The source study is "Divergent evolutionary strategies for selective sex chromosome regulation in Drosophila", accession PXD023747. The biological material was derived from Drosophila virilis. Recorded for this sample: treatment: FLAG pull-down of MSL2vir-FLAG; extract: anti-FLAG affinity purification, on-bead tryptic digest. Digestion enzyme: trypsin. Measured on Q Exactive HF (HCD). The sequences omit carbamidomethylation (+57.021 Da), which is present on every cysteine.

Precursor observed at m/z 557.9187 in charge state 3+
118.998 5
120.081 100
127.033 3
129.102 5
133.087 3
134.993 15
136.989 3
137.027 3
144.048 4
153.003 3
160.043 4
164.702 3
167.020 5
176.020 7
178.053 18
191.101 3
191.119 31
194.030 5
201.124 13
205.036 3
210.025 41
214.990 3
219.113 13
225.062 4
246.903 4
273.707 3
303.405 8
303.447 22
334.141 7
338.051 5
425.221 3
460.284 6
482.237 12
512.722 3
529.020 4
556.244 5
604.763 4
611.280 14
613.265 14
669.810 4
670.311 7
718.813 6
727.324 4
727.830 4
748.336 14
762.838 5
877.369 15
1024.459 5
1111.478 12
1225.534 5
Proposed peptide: FADLNSFEHEYGSR (near certain, 99%)
Modifications: none | Elemental formula: C74H102N20O25 | Monoisotopic mass: 1670.7325 Da | Error: +1.1 ppm | Matched intensity: 56% | Backbone bonds with an ion: 10 of 13 | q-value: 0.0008 | Neutral mass: 1670.734 Da | Residues whose order the peaks leave open: Y11-R14
Fragment ions:
  120.081 immonium F
  191.119 a2
  219.113 b2
  334.141 b3
  482.237 y4
  512.722 y8++
  556.244 y9++
  604.763 y10-NH3++
  611.280 y5
  613.265 y10++
  669.810 y11++
  718.813 y12-NH3++
  727.324 y12++
  727.830 y12++ M+1
  748.336 y6
  762.838 y13++
  877.369 y7
  1024.459 y8
  1111.478 y9
  1225.534 y10